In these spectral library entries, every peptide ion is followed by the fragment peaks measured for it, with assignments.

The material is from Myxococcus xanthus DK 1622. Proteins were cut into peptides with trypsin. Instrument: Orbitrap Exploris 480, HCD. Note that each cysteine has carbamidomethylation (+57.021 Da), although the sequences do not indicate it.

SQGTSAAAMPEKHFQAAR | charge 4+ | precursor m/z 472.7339
258.14	5	internal EK
260.20	4	?
276.16	4	?
299.14	5	?
317.19	5	y3+
355.20	10	internal PEK
361.86	20	y9+++
365.19	12	y6++
396.54	5	?
415.74	16	?
429.24	9	y7++
445.26	8	y4+
463.74	6	?
464.25	10	?
493.76	6	y8++
505.59	4	y14+++
542.29	100	y9++
567.93	7	?
568.26	13	?
585.27	4	b7-H2O+
592.32	15	y5+
593.31	8	?
593.81	8	?
594.31	22	?
603.28	5	?
605.96	5	?
607.81	22	y10++
615.32	9	?
639.29	4	?
643.33	19	y11++
656.30	8	b8-H2O+
674.31	4	b8+
678.85	23	y12++
714.36	10	y13++
729.38	25	y6+
757.88	10	y14++
758.38	12	y14++ iso1
857.47	7	y7+
986.52	4	y8+
1083.57	14	y9+
Estimated probability: 0.99